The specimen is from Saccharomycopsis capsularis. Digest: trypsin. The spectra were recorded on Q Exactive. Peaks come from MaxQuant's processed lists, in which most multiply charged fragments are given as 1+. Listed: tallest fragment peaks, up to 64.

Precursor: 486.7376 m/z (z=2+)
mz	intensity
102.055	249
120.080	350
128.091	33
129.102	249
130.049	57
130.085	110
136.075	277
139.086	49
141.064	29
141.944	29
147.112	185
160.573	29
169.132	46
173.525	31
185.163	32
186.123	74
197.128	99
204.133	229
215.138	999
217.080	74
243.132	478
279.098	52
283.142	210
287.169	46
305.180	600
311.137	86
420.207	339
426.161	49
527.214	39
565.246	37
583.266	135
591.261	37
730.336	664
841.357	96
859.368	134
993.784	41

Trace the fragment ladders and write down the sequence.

Precursor m/z = 486.7376, charge = 2+, neutral mass = 971.461 Da.

y series, read from the C-terminus, beginning at water plus a proton (19.018):
y1 147.112: +128.094 = K
y2 204.133: +57.021 = G
y3 305.180: +101.047 = T
y4 420.207: +115.027 = D
y5 583.266: +163.059 = Y
y6 730.336: +147.070 = F
Beyond the last y ion, up to the whole peptide (MH+): 242.13 = possibly E + L/I, or K + N (order not shown)

What the steps support is {242.13}FYDTGK; they leave the rest open.

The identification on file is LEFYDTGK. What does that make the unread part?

242.13: LE, 242.127 by calculation
The peptide's calculated mass is 971.460 Da.

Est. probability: 99%
Fragment annotation:
102.055 imm. E
120.080 imm. F
129.102 y1-18
130.085 y1-17
136.075 imm. Y
147.112 y1
186.123 y2-18
204.133 y2
215.138 a2
217.080 internal DT
243.132 b2
279.098 internal YD
283.142 internal FY-28
287.169 y3-18
305.180 y3
311.137 internal FY
420.207 y4
426.161 internal FYD
583.266 y5
730.336 y6